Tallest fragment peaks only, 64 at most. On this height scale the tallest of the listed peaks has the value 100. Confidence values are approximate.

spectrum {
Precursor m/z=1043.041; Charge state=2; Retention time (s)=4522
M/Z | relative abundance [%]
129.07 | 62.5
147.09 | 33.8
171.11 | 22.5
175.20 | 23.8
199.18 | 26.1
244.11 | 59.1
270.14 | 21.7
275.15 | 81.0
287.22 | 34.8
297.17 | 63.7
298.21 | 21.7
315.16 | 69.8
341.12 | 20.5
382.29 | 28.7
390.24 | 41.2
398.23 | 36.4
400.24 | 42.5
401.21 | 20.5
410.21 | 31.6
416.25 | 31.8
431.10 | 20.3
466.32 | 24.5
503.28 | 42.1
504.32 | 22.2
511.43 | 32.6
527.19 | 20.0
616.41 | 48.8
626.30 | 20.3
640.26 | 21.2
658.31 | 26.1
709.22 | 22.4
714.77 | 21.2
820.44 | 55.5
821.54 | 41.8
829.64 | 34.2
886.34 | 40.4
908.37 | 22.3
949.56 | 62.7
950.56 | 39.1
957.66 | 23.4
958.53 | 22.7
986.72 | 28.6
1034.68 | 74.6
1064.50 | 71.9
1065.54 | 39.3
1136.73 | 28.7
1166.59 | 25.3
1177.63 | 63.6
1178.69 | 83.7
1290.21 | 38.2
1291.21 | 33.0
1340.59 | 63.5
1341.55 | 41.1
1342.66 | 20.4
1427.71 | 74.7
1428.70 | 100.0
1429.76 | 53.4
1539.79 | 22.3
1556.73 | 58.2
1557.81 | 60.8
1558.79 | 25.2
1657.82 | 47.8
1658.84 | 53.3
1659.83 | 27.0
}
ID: LGGSLTESYLDEGFLLDKK
Estimated probability: 99%
Runners-up: nothing close
Modifications: none
Share of listed intensity explained: 56%
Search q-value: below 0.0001
Taxon: Xenopus laevis
Observed mass: 2084.067 Da
Stretches of unproven order: G3-S4, G13-F14
Labelled peaks: 147.09 y1; 275.15 y2; 390.24 y3; 503.28 y4; 616.41 y5; 820.44 y7; 949.56 y8; 1064.50 y9; 1177.63 y10; 1340.59 y11; 1427.71 y12; 714.77 y12 2+; 1556.73 y13; 1657.82 y14; 829.64 y14 2+; 986.72 y18 2+; 171.11 b2; 315.16 b4; 658.31 b7; 908.37 b9; 129.07 y1-H2O; 1539.79 y13-NH3; 297.17 b4-H2O; 410.21 b5-H2O; 640.26 b7-H2O; 400.24 a5; 950.56 y8 iso1; 1065.54 y9 iso1; 1341.55 y11 iso1; 1557.81 y13 iso1; 1658.84 y14 iso1

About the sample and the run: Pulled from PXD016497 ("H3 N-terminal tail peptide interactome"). Derived from Xenopus laevis. The protease used was trypsin. Acquired on Orbitrap Fusion with HCD. Fragments were measured at unit resolution, so match them within 0.5 m/z.